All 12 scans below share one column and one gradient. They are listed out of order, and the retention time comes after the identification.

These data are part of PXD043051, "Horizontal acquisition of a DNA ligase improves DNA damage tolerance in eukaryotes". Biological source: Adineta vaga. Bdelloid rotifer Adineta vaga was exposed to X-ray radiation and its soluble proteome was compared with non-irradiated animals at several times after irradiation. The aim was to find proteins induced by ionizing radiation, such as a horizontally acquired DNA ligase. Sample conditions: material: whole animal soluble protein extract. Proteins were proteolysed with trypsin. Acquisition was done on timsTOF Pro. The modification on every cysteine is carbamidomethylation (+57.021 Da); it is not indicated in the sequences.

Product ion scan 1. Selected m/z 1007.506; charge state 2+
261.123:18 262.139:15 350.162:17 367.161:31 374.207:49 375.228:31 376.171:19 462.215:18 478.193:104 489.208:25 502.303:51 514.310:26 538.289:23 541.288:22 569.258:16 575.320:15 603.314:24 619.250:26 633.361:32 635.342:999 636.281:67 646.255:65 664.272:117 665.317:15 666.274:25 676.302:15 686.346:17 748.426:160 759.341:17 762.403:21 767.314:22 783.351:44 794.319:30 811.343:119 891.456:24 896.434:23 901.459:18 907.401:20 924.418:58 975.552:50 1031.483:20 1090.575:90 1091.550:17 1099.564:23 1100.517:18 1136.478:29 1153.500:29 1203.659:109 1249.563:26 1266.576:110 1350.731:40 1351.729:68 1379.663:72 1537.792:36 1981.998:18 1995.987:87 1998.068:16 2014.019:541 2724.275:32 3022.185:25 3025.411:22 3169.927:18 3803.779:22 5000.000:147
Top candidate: FSDQWFIDNIIPYLKD
Probability correct: 0.99
Peaks accounted for: 261.12 (internal PY), 262.14 (y2), 374.21 (internal IPY), 375.23 (y3), 462.22 (internal QWF), 478.19 (b4), 502.30 (internal PYLK), 538.29 (y4), 635.34 (y5), 636.28 (a5), 646.26 (b5-H2O), 664.27 (b5), 748.43 (y6), 783.35 (a6), 794.32 (b6-NH3), 811.34 (b6), 896.43 (a7), 907.40 (b7-NH3), 924.42 (b7), 975.55 (y8), 1090.58 (y9), 1136.48 (b9-NH3), 1153.50 (b9), 1203.66 (y10), 1249.56 (b10-NH3), 1266.58 (b10), 1350.73 (y11), 1379.66 (b11)
RT: 97.8 min

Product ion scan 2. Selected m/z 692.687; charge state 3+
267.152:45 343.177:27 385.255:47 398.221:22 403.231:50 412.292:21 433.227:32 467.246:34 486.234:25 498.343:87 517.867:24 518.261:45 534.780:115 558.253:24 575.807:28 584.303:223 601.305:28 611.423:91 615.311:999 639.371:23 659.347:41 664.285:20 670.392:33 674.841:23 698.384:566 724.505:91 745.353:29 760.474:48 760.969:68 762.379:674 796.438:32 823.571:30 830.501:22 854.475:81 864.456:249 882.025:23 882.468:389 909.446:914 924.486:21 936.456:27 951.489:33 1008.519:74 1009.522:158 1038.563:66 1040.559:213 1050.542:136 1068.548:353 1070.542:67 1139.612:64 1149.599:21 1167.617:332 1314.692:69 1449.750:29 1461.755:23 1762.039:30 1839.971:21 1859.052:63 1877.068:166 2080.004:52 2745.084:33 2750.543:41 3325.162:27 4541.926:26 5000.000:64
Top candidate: ARLDELPSWVFFPDVER
Probability correct: 0.99
Peaks accounted for: 398.22 (b7 2+), 403.23 (y3), 433.23 (b8-NH3 2+), 518.26 (y4), 534.78 (b9 2+), 615.31 (y5), 670.39 (a6), 698.38 (b6), 745.35 (y6-NH3), 762.38 (y6), 854.48 (a8), 864.46 (b8-H2O), 882.47 (b8), 909.45 (y7), 1008.52 (y8), 1040.56 (a9), 1050.54 (b9-H2O), 1068.55 (b9), 1149.60 (b10-H2O), 1167.62 (b10), 1314.69 (b11), 1461.76 (b12)
RT: 89.2 min

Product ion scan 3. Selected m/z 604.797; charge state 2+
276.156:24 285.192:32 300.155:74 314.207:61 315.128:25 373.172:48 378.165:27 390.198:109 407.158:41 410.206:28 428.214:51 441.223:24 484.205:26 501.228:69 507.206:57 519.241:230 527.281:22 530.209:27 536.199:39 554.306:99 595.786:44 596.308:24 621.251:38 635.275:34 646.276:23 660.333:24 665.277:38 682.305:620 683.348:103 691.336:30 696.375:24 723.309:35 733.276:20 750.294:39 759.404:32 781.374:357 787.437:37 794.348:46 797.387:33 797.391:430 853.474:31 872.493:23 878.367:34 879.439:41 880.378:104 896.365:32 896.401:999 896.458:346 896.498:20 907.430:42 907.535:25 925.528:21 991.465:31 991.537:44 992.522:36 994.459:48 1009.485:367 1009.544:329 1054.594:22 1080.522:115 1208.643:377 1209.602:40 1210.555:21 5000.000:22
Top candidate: GAALDVYENEK
Probability correct: 0.99
Peaks accounted for: 276.16 (y2), 300.16 (internal ALD), 373.17 (y3-NH3), 378.17 (internal DVY), 390.20 (y3), 407.16 (internal YEN), 410.21 (b5-H2O), 428.21 (b5), 501.23 (y4-H2O), 507.21 (internal DVYE), 519.24 (y4), 527.28 (b6), 536.20 (internal YENE), 595.79 (precursor-H2O 2+), 665.28 (y5-NH3), 682.31 (y5), 781.37 (y6), 896.40 (y7), 1009.49 (y8), 1080.52 (y9)
RT: 30.1 min

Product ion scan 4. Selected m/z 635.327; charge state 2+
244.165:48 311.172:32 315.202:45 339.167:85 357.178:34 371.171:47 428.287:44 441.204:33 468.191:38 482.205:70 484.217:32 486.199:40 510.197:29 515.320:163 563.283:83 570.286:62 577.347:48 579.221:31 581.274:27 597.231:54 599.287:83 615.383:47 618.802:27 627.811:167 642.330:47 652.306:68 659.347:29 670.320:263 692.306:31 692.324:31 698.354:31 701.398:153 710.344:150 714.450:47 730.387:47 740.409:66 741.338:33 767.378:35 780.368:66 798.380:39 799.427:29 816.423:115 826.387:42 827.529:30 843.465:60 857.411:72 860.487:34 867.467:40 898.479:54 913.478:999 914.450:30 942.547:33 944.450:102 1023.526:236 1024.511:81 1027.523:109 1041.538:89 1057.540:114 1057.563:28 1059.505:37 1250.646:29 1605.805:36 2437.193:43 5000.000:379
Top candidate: EVQPDWSLAPK
Probability correct: 0.99
Peaks accounted for: 244.17 (y2), 315.20 (y3), 339.17 (b3-H2O), 357.18 (b3), 428.29 (y4), 486.20 (internal PDWS), 515.32 (y5), 670.32 (internal PDWSLA), 701.40 (y6), 816.42 (y7), 913.48 (y8), 1023.53 (y9-H2O), 1024.51 (y9-NH3), 1041.54 (y9)
RT: 48.5 min

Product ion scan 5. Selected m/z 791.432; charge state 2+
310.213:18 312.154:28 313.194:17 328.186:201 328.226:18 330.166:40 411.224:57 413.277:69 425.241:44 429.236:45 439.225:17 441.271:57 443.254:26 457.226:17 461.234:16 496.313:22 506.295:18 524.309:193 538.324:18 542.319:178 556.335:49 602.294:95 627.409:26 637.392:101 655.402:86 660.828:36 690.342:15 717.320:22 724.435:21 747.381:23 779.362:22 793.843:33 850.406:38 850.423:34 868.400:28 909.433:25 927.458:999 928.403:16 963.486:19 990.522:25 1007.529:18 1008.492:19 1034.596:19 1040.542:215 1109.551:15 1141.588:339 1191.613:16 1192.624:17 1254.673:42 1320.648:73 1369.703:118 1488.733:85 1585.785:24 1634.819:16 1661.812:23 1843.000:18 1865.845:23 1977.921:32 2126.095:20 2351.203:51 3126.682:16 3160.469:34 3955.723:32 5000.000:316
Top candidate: IVDITLPLDYYTR
Probability correct: 0.99
Peaks accounted for: 312.15 (internal DIT-H2O), 328.19 (b3), 330.17 (internal DIT), 413.28 (a4), 429.24 (internal VDIT), 441.27 (b4), 524.31 (b5-H2O), 542.32 (b5), 602.29 (y4), 627.41 (a6), 637.39 (b6-H2O), 655.40 (b6), 717.32 (y5), 927.46 (y7), 1040.54 (y8), 1141.59 (y9), 1254.67 (y10), 1369.70 (y11)
RT: 82.2 min

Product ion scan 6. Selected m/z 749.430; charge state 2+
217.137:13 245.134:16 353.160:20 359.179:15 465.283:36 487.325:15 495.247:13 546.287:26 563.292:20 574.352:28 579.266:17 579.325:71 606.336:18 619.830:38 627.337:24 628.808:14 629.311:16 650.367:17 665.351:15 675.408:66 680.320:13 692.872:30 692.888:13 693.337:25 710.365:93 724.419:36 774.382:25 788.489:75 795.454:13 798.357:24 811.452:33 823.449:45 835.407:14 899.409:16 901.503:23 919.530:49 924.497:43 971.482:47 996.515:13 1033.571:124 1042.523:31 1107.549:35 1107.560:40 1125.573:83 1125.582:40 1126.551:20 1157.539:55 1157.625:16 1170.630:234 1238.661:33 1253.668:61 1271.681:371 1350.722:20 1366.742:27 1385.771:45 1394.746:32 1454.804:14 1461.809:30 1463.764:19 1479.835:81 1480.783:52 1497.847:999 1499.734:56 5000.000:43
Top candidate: LITHNMLTSNILK
Probability correct: 0.99
Peaks accounted for: 217.14 (internal ML-CO), 245.13 (internal ML), 353.16 (internal THN), 465.28 (b4), 487.33 (y4), 563.29 (b10 2+), 574.35 (y5), 579.33 (b5), 619.83 (b11 2+), 627.34 (y11-H2O 2+), 675.41 (y6), 692.89 (y12 2+), 693.34 (b6-NH3), 710.37 (b6), 788.49 (y7), 795.45 (a7), 823.45 (b7), 919.53 (y8), 924.50 (b8), 1033.57 (y9), 1107.56 (b10-H2O), 1125.57 (b10), 1170.63 (y10), 1238.66 (b11), 1253.67 (y11-H2O), 1271.68 (y11), 1366.74 (y12-H2O), 1497.85 (precursor)
RT: 48.3 min

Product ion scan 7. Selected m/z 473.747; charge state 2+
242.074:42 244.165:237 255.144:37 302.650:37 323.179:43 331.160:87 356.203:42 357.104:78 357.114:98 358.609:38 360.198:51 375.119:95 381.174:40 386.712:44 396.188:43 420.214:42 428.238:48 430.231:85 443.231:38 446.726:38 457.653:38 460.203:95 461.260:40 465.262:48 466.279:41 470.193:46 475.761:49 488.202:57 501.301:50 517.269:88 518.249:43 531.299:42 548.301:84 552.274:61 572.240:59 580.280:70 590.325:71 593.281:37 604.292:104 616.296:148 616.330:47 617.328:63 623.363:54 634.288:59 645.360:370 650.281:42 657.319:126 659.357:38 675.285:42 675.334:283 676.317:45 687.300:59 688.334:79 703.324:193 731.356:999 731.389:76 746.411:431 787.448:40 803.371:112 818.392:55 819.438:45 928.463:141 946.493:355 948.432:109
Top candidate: SKDDSGLPK
Probability correct: 0.98
Peaks accounted for: 244.17 (y2), 331.16 (b3), 430.23 (y8 2+), 501.30 (y5), 616.33 (y6), 675.33 (a7), 703.32 (b7), 731.36 (y7)
RT: 2.7 min

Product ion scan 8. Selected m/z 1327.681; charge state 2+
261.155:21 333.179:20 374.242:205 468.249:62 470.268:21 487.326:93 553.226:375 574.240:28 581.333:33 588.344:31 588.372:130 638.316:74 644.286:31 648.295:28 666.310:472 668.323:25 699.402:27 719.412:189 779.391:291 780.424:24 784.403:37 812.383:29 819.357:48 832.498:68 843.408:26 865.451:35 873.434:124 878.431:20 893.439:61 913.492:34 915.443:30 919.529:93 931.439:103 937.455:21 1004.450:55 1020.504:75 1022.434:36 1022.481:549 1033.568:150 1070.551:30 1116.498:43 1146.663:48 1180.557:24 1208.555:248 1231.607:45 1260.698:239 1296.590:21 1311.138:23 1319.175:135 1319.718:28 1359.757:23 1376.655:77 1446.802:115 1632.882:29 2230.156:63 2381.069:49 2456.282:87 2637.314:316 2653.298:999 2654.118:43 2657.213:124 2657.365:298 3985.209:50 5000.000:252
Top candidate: [Gln->pyro-Glu]-QSPQEILNEWSVNLNSLMTIINK
Probability correct: 0.99
Peaks accounted for: 261.16 (y2), 374.24 (y3), 468.25 (internal PQEI), 487.33 (y4), 553.23 (b5), 581.33 (internal PQEIL), 588.37 (y5), 638.32 (a6), 648.30 (b6-H2O), 666.31 (b6), 719.41 (y6), 779.39 (b7), 832.50 (y7), 893.44 (b8), 919.53 (y8), 1022.48 (b9), 1033.57 (y9), 1146.66 (y10), 1180.56 (a10), 1208.56 (b10), 1260.70 (y11), 1319.18 (precursor-NH3 2+), 1359.76 (y12), 1376.66 (b12-H2O), 1446.80 (y13), 1632.88 (y14), 2456.28 (y21)
RT: 103.7 min

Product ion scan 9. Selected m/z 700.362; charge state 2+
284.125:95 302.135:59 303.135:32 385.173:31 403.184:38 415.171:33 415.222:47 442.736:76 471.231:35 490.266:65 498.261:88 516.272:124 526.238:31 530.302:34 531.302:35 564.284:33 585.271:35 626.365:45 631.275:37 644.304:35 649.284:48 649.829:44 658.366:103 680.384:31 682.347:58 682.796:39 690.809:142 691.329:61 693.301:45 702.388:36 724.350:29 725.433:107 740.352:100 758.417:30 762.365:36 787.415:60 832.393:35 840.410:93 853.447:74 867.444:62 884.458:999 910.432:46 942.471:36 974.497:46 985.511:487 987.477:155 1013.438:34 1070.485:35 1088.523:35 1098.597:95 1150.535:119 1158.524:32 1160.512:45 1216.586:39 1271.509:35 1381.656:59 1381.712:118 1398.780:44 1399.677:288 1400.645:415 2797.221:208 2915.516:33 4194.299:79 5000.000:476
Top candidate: DSVLTPEQQINR
Probability correct: 0.99
Peaks accounted for: 284.13 (b3-H2O), 302.14 (b3), 415.22 (b4), 442.74 (y7 2+), 498.26 (b5-H2O), 516.27 (b5), 530.30 (y4), 658.37 (y5), 724.35 (b7-H2O), 787.42 (y6), 867.44 (y7-NH3), 884.46 (y7), 985.51 (y8), 1098.60 (y9)
RT: 37.8 min

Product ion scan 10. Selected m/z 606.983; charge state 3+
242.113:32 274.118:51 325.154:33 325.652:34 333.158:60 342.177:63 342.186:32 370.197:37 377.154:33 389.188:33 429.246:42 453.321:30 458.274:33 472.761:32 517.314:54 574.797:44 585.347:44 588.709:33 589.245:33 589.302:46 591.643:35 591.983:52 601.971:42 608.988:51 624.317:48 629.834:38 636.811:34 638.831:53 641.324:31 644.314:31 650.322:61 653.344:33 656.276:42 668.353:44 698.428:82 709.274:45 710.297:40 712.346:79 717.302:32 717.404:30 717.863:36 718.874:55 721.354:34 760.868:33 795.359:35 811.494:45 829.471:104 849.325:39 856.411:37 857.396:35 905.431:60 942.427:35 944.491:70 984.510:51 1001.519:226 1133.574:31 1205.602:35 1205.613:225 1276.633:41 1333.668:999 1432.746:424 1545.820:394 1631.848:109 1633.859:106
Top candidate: WSLVGAGFGDMLRPANK
Probability correct: 0.99
Peaks accounted for: 274.12 (b2), 333.16 (internal GAGF), 429.25 (y4), 574.80 (y10 2+), 585.35 (y5), 638.83 (y12 2+), 653.34 (b7-H2O), 698.43 (y6), 829.47 (y7), 944.49 (y8), 1001.52 (y9), 1205.61 (y11), 1276.63 (y12), 1333.67 (y13), 1432.75 (y14), 1545.82 (y15)
RT: 74.1 min

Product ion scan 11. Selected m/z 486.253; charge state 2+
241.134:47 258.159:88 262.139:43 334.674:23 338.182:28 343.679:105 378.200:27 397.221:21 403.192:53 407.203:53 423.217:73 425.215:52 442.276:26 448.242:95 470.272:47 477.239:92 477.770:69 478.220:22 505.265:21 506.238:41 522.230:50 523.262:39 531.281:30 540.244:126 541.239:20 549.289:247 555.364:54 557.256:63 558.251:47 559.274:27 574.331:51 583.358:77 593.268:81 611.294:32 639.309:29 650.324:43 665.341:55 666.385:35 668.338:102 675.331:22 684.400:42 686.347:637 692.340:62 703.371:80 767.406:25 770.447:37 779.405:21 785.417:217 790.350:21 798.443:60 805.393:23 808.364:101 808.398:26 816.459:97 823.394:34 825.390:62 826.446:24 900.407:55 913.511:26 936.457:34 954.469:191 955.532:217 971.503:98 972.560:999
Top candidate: WVHTSVDK
Probability correct: 0.99
Peaks accounted for: 258.16 (a2), 262.14 (y2), 334.67 (y6-H2O 2+), 338.18 (internal VHT), 343.68 (y6 2+), 423.22 (b3), 425.22 (internal VHTS), 448.24 (y4), 477.24 (precursor-H2O 2+), 531.28 (y5-H2O), 549.29 (y5), 611.29 (b5), 668.34 (y6-H2O), 686.35 (y6), 767.41 (y7-H2O), 785.42 (y7), 825.39 (b7), 971.50 (precursor)
Likely interfering peptide: RLEAITNR (2+), giving 470.27 (b4), 574.33 (y5), 583.36 (b5), 703.37 (y6), 816.46 (y7)
RT: 8.8 min

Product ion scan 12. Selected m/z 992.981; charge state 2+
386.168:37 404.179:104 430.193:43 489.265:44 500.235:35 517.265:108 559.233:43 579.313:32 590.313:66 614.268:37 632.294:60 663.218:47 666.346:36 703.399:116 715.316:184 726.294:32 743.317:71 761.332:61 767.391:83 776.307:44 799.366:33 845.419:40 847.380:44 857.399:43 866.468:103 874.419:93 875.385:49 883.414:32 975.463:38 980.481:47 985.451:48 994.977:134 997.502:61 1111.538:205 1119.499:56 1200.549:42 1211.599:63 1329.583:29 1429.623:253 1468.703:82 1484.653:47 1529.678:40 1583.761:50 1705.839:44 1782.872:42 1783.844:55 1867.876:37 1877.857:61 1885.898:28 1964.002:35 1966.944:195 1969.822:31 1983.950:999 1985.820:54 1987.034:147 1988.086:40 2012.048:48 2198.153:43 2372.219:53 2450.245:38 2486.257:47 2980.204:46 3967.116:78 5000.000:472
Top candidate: TTSNIDEINMYLEQSVK
Probability correct: 0.99
Peaks accounted for: 386.17 (b4-H2O), 404.18 (b4), 430.19 (internal SNID), 489.27 (a5), 500.24 (b5-NH3), 517.27 (b5), 590.31 (y5), 632.29 (b6), 703.40 (y6), 743.32 (b7-H2O), 761.33 (b7), 857.40 (b8-NH3), 866.47 (y7), 874.42 (b8), 883.41 (y15-NH3 2+), 980.48 (y8-NH3), 997.50 (y8), 1111.54 (y9), 1119.50 (b10), 1468.70 (y12), 1782.87 (y15)
Likely interfering peptide: GADCCVLVMDVTSPTSFK (2+), giving 579.31 (y5), 666.35 (y6), 767.39 (y7), 776.31 (b7), 1211.60 (y11)
RT: 71.7 min